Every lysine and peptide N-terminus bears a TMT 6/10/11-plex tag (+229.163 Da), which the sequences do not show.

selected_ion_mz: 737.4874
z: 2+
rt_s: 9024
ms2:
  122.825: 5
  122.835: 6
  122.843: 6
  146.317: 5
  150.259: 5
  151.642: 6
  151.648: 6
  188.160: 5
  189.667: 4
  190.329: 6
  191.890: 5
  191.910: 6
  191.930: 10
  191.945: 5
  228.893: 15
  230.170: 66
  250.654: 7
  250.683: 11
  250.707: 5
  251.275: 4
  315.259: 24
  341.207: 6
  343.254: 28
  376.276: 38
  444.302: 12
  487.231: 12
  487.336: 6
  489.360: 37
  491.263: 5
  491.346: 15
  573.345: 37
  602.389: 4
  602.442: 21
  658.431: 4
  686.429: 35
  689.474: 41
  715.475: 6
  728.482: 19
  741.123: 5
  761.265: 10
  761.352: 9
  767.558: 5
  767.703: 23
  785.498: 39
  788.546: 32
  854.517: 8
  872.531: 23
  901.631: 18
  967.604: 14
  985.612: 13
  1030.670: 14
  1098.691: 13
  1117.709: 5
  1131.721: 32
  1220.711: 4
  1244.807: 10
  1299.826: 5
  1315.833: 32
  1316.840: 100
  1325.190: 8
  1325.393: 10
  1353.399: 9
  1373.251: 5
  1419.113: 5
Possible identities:
1. LTELVSILK (0.99)
Modifications: only the fixed ones; Formula: C63[13C]8H126N12[15N]2O18; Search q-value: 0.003; Neutral mass: 1472.960 Da; Cleavage: one end was not made by the enzyme
Peak annotations: y1 +K (376.276) | y2 +L (489.360) | y3 +I (602.442) | y4 +S (689.474) | y5 +V (788.546) | y6 +L (901.631) | y7 +E (1030.670) | y8 +T (1131.721) | b1 +L (343.254) | b2 +T (444.302) | b3 +E (573.345) | b4 +L (686.429) | b5 +V (785.498) | b6 +S (872.531) | b7 +I (985.612) | b8 +L (1098.691) | b6-H2O (854.517) | b7-H2O (967.604) | a1 (315.259) | a4 (658.431) | p-H2O++ (728.482) | intact tag (230.170)

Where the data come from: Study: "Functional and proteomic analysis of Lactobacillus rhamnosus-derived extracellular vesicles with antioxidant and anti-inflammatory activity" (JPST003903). The material is from Lacticaseibacillus rhamnosus. Recorded for this sample: strain: BS-Pro-8 (KCTC 15876BP); material: bacterial vesicles (extracellular vesicles and cell-derived vesicles, pooled); method: TMT 6-plex, nano-LC C18, Orbitrap Exploris 480; tmt channels: extracellular vesicles and cell-derived vesicles. Enzyme: trypsin. Fragmentation was carried out by HCD.